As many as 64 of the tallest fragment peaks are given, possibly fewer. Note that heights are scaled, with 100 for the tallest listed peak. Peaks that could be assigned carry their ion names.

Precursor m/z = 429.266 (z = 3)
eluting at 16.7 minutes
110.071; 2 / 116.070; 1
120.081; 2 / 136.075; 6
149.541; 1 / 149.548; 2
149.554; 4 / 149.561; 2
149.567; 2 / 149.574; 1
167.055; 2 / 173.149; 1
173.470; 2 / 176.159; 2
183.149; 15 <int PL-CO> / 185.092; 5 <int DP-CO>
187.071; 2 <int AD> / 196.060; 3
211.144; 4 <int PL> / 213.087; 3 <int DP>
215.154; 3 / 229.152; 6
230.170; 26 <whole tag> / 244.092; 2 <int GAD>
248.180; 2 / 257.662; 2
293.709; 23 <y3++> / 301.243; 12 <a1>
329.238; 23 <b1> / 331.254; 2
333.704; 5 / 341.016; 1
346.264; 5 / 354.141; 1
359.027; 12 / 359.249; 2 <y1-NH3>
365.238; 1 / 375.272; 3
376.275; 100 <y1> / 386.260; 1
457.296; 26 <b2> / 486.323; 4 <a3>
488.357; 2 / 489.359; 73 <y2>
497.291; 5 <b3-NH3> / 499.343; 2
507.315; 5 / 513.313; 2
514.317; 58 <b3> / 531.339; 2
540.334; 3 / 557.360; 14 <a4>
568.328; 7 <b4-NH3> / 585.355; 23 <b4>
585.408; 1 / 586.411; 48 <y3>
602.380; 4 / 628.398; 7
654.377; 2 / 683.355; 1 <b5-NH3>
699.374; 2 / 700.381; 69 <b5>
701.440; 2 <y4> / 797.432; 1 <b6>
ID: (+229.16)-VQGADPLK(+229.16) (prob. 99%)
Modified residues: a TMT 6/10/11-plex tag on the N-terminus and a TMT 6/10/11-plex tag on K8; Elemental formula: C52[13C]8H102N12[15N]2O16; Matched intensity: 83%; Bonds covered: 7 of 7; Protein: Putative thioredoxin protein (CTHT_0073130, G0SHR8); Position in protein: 93-100; Neutral mass: 1284.776 Da; Stretches of unproven order: none

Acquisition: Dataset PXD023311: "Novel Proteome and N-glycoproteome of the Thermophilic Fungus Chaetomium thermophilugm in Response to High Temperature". Source species: Thermochaetoides thermophila. The sample: strain: CGMCC 3.17990; material: mycelium; medium: CCM medium; time: 3 days growth; temperature: 30, 50 and 55 °C mixed in one TMT set; fraction: 3. The peptides come from proteins digested with trypsin. Measured on Q Exactive Plus (HCD).